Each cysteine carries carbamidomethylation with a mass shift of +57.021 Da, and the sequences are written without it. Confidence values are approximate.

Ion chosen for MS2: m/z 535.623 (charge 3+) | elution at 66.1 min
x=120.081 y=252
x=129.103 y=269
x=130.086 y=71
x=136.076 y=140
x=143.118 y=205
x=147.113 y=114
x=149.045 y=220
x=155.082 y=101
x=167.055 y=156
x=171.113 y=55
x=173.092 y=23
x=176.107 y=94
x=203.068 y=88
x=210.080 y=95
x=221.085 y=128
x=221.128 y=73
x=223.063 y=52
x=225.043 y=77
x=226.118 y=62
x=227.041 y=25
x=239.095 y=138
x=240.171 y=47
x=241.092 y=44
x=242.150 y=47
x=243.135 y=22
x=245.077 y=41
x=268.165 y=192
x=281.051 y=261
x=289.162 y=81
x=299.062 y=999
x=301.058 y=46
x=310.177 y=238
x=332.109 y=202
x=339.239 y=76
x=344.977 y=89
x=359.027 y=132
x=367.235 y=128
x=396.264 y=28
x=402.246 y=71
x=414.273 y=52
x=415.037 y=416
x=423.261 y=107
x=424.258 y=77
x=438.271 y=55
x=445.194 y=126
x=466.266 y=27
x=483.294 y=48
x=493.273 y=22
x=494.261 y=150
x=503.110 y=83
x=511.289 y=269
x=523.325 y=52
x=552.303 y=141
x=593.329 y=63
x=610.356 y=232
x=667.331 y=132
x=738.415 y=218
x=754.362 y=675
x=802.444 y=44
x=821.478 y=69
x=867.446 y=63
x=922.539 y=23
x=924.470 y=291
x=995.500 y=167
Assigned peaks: 147.113 y1 +K | 310.177 y2 +Y | 423.261 y3 +L | 552.303 y4 +E | 667.331 y5 +D | 754.362 y6 +S | 867.446 y7 +I | 924.470 y8 +G | 995.500 y9 +A | 511.289 b5 | 610.356 b6 +V | 738.415 b8 +AG | 129.103 y1-H2O | 130.086 y1-NH3 | 226.118 b2-H2O | 493.273 b5-H2O | 494.261 b5-NH3 | 593.329 b6-NH3 | 483.294 a5 | 242.150 internal AGI | 268.165 internal PGI | 332.109 internal SDE | 367.235 internal PGIV | 396.264 internal KPGI | 438.271 internal PGIVA | 445.194 internal ISDE | 136.076 imm. Y
First choice: DKPGIVAGISDELYK
Certainty: 0.99
Next best: nothing close
Modified residues: none
Chemical formula: C72H117N17O24
Monoisotopic mass: 1603.8457 Da
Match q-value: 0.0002
From protein: UPF0237 protein CD630_26270 (CD630_26270, Q182W2)
Residues: 11-25
Order not fixed by the main ion series: D1-I5

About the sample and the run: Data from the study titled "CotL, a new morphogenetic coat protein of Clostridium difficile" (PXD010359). Organism: Clostridioides difficile 630. Sample details: strain: 630; material: spores; extract: total spore proteins, urea 8 M. Protease for the digest: trypsin. These are HCD spectra acquired on Q Exactive HF.